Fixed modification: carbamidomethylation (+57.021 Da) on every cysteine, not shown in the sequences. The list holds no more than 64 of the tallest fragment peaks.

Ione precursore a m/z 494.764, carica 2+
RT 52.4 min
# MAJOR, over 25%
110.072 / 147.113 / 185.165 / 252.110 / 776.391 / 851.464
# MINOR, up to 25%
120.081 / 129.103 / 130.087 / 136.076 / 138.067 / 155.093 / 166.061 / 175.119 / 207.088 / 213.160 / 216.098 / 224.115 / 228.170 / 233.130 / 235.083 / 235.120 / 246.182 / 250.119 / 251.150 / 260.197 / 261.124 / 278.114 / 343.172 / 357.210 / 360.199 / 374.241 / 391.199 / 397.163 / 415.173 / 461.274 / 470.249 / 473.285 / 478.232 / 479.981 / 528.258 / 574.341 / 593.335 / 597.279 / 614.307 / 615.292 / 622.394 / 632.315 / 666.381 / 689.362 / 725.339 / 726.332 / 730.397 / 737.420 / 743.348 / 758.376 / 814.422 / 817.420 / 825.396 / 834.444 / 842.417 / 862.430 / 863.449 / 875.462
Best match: HNYLSQVK [99%]
Modified residues: none
Cleavages seen: 7 of 7
Protein: Histone-lysine N-methyltransferase SUV39H2 (SUV39H2, Q9H5I1)
Protein positions: 98-105
Taxon: Homo sapiens
Observed mass: 987.513 Da
Identified fragments: 110.07 Imm-H | 252.11 b_2 | 147.11 y_1 | 851.46 y_7 | 129.10 y_1-H2O | 737.42 y_6 | 130.09 y_1-NH3 | 743.35 b_6 | 246.18 y_2 | 415.17 b_3 | 461.27 y_4 | 528.26 b_4 | 136.08 Imm-Y | 235.08 b_2-NH3 | 597.28 b_5-H2O | 725.34 b_6-H2O | 397.16 b_3-H2O | 615.29 b_5 | 391.20 int NYL | 216.10 int SQ | 278.11 int NY | 250.12 int NY-CO | 834.44 y_7-NH3 | 842.42 b_7 | 224.12 a_2 | 814.42 a_7 | 825.40 b_7-NH3 | 228.17 y_2-H2O | 374.24 y_3 | 478.23 int NYLS | 357.21 y_3-NH3

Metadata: This one is from Homo sapiens. Digestion protease: trypsin. Fragmentation method: HCD.